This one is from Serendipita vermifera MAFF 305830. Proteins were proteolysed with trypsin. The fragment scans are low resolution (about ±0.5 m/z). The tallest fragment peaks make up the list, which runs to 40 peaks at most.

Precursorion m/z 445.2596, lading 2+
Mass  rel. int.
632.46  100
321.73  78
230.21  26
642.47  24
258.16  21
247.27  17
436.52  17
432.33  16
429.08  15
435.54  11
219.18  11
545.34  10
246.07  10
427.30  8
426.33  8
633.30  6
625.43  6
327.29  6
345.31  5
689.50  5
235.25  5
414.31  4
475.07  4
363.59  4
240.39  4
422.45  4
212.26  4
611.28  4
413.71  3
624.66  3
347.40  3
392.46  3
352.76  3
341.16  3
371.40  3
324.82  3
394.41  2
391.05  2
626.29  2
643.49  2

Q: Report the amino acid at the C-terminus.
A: The residue is lysine (K).

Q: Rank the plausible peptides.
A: TRSEAVVK, highly likely

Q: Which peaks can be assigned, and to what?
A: 230.21 [a2] | 258.16 [b2] | 436.52 [precursor-H2O^2] | 545.34 [y5 or b5] | 632.46 [y6] | 633.30 [y6+i]

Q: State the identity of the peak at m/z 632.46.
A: Peak m/z 632.46 -> y6: the last 6 residues (SEAVVK), charge 1+.